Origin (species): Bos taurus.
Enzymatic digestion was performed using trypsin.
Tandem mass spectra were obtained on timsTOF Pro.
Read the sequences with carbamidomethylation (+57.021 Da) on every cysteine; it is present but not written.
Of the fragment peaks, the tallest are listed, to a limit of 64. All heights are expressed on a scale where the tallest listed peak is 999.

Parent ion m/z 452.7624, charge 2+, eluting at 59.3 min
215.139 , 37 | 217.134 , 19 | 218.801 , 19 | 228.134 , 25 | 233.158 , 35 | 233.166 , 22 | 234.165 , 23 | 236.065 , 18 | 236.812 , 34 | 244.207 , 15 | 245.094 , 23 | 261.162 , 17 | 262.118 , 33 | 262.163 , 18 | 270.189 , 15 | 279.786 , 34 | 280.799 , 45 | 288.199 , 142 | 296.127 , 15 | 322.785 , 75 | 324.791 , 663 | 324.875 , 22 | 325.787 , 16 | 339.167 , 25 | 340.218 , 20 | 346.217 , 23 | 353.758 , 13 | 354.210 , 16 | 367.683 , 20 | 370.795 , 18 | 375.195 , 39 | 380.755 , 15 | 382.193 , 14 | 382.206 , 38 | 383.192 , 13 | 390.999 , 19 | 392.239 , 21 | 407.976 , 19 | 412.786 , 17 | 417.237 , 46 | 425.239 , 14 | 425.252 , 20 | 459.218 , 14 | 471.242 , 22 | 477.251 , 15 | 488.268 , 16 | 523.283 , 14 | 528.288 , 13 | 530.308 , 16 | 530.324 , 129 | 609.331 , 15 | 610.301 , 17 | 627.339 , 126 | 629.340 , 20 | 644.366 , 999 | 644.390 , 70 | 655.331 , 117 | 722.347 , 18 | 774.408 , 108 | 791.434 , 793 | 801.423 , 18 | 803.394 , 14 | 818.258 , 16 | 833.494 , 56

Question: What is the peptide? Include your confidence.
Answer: IFNLELR (prob. 99%)

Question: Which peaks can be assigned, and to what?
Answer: 228.13 = internal NL, 262.12 = internal FN, 270.19 = y2-H2O, 288.20 = y2, 375.20 = b3, 530.32 = y4, 627.34 = y5-NH3, 644.37 = y5, 774.41 = y6-NH3, 791.43 = y6

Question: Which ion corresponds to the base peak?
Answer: The annotation at m/z 644.366 is y5, which stands for the last 5 residues (NLELR), charge 1+.

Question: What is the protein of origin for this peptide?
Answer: NLR family pyrin domain containing 14 (NLRP14, A0A3Q1LRH3), residues 695 to 701.